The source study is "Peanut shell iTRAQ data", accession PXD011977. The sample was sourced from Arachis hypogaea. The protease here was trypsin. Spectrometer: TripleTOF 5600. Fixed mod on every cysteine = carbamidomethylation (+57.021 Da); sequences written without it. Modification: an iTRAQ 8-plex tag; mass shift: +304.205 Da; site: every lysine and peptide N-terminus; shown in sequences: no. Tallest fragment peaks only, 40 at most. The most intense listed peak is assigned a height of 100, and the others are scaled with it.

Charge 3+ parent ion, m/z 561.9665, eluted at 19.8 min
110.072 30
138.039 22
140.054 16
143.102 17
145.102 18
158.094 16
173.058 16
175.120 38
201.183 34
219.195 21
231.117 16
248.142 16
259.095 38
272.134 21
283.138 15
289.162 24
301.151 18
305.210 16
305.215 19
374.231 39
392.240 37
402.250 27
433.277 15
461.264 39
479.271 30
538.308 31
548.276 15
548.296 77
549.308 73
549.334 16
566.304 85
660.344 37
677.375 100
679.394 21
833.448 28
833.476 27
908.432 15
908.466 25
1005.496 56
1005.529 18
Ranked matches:
  SSSIGN[Deamidated]GVQFLNR, 98%
Chemical formula: C65[13C]7H118N21[15N]O24; Calculated monoisotopic mass: 1682.8895 Da; Error: -7.0 ppm; Share of listed intensity explained: 64%; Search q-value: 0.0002
Assignments: y1 175.120 | y2 289.162 | y3 402.250 | y4 549.308 | y5 677.375 | y7 833.476 | y9 1005.496 | b1 392.240 | b2 479.271 | b3 566.304 | b4 679.394 | b7 908.466 | y1-17 158.094 | y2-17 272.134 | y5-17 660.344 | b2-18 461.264 | b3-18 548.296 | a3 538.308 | whole tag 305.215